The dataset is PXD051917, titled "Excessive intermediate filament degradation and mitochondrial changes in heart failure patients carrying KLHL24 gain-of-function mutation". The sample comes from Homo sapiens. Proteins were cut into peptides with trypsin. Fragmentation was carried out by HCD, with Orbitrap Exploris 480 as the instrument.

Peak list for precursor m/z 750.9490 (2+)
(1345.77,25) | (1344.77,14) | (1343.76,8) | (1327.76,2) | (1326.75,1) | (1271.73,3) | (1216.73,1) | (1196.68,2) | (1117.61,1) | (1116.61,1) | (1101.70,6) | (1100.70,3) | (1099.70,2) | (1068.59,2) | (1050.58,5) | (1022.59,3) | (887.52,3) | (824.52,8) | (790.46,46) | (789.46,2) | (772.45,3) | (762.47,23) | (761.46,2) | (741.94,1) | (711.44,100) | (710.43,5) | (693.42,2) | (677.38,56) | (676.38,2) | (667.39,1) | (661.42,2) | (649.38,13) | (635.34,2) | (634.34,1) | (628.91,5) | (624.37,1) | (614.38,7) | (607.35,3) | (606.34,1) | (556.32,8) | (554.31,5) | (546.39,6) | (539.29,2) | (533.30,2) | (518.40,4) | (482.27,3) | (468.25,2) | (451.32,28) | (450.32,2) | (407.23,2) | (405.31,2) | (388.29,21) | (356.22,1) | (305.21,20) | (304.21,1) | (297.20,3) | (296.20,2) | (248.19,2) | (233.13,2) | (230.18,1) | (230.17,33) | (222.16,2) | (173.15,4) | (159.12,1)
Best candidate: (+42.01)-SDK(+304.21)LPYK(+304.21) (confidence 99%)
Chemical formula: C57[13C]14H115N11[15N]4O19
Theoretical neutral mass: 1499.8845 Da
Error: -0.7 ppm
Intensity explained: 63%
Source protein: Adenosylhomocysteinase (AHCY, P23526)
Location: 2-8
Species: Homo sapiens
What each peak is:
(1345.77,25) = ? | (1344.77,14) = ? | (1343.76,8) = ? | (1327.76,2) = ? | (1326.75,1) = ? | (1271.73,3) = ? | (1216.73,1) = ? | (1196.68,2) = ? | (1117.61,1) = ? | (1116.61,1) = ? | (1101.70,6) = ? | (1100.70,3) = ? | (1099.70,2) = ? | (1068.59,2) = ? | (1050.58,5) = b6 | (1022.59,3) = a6 | (887.52,3) = b5 | (824.52,8) = y4 | (790.46,46) = b4 | (789.46,2) = ? | (772.45,3) = b4-H2O | (762.47,23) = a4 | (761.46,2) = ? | (741.94,1) = precursor-H2O++ | (711.44,100) = y3 | (710.43,5) = ? | (693.42,2) = y3-H2O | (677.38,56) = b3 | (676.38,2) = ? | (667.39,1) = ? | (661.42,2) = internal DK(+304.21)L | (649.38,13) = a3 | (635.34,2) = ? | (634.34,1) = ? | (628.91,5) = y5++ | (624.37,1) = ? | (614.38,7) = y2 | (607.35,3) = ? | (606.34,1) = ? | (556.32,8) = ? | (554.31,5) = ? | (546.39,6) = internal K(+304.21)L | (539.29,2) = ? | (533.30,2) = ? | (518.40,4) = internal K(+304.21)L-CO | (482.27,3) = ? | (468.25,2) = ? | (451.32,28) = y1 | (450.32,2) = ? | (407.23,2) = ? | (405.31,2) = ? | (388.29,21) = ? | (356.22,1) = ? | (305.21,20) = cleaved tag | (304.21,1) = ? | (297.20,3) = ? | (296.20,2) = ? | (248.19,2) = ? | (233.13,2) = ? | (230.18,1) = ? | (230.17,33) = ? | (222.16,2) = ? | (173.15,4) = ? | (159.12,1) = ?